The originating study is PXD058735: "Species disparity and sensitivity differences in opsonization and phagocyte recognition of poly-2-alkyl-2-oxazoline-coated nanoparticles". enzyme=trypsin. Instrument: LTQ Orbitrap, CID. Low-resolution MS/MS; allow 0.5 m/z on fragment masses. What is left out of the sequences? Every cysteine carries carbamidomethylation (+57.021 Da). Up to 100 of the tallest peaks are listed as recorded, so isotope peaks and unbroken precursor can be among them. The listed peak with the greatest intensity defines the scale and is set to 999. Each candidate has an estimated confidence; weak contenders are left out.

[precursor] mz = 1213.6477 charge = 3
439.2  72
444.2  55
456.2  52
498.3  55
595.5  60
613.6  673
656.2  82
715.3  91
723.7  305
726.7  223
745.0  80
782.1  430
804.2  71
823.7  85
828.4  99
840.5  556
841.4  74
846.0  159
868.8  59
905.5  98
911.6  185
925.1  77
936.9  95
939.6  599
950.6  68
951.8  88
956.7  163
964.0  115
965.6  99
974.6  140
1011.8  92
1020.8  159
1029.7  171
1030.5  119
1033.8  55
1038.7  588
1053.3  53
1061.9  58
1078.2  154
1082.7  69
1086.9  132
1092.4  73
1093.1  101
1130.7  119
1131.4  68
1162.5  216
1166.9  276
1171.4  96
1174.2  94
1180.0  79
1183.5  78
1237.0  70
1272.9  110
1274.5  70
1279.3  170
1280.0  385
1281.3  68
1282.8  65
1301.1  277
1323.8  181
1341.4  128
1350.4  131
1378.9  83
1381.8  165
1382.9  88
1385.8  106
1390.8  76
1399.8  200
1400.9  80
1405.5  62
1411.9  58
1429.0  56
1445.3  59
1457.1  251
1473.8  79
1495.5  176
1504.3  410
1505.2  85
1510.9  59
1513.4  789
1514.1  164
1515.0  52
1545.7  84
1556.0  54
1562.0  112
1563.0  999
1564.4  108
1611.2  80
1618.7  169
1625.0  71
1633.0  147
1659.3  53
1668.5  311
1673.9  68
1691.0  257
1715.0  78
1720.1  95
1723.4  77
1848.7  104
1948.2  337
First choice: VTGWGNLKETWTTSASEVQPSVLQVVNLPIVER selected as M+1
Confidence in the match: 98%
Modifications: none
Formula: C163H261N43O51
Precursor neutral mass: 3637.921 Da (M+1 peak)
Peaks accounted for:
444.2  b4
498.3  y4-H2O
595.5  y5-H2O
613.6  y5
726.7  y6
840.5  y7
841.4  y7 13C
846.0  y15²⁺
925.1  b17²⁺
939.6  y8
974.6  b18²⁺
1020.8  y9-H2O
1029.7  b19-H2O²⁺
1038.7  y9
1078.2  b20-H2O²⁺
1082.7  y20²⁺
1086.9  b20²⁺ or b10
1130.7  b21²⁺
1166.9  y10
1171.4  b22-H2O²⁺
1180.0  b22²⁺
1237.0  b23²⁺
1272.9  b11
1280.0  y11
1301.1  b24²⁺
1341.4  b25-H2O²⁺
1350.4  b25²⁺
1378.9  y12
1390.8  b26-H2O²⁺
1399.8  b26²⁺
1457.1  b27²⁺
1513.4  b28²⁺
1562.0  b29²⁺ or b14
1563.0  y14
1618.7  b30²⁺
1633.0  b15
1691.0  y15 or y30²⁺
1948.2  b18